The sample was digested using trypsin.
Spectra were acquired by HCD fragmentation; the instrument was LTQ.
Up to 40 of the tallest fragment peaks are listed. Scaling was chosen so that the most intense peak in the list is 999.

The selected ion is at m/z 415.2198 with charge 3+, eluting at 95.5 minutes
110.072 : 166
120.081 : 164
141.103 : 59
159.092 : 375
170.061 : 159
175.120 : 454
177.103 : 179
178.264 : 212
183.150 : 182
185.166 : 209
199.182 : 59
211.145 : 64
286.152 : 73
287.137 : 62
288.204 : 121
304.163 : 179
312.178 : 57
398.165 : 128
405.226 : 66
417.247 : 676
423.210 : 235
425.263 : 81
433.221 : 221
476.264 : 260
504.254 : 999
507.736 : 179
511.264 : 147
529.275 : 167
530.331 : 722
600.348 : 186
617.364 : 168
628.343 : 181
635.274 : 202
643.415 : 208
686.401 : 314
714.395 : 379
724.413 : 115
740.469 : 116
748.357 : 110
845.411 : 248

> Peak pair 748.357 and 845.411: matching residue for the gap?
Gap of 97.054 observed, consistent with residue mass 97.053 for proline (P).

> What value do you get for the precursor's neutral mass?
1242.638 Da, the result of (m/z minus 1.00728) times 3.

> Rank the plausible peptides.
VLWPIC[Carbamidomethyl]HYR (prob. 0.98)

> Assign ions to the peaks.
175.12 -> y1+; 635.27 -> y4+; 748.36 -> y5+; 845.41 -> y6+; 423.21 -> y6++; 507.74 -> y7-NH3++; 185.17 -> a2+; 110.07 -> imm. H; 159.09 -> imm. W
Probable co-eluting peptide: REFAPLIIER, 3+, precursor 415.24. Ions: 286.15 -> b2+; 304.16 -> y2+; 417.25 -> y3+; 433.22 -> b3+; 504.25 -> b4+; 530.33 -> y4+; 643.42 -> y5+; 714.40 -> b6+; 740.47 -> y6+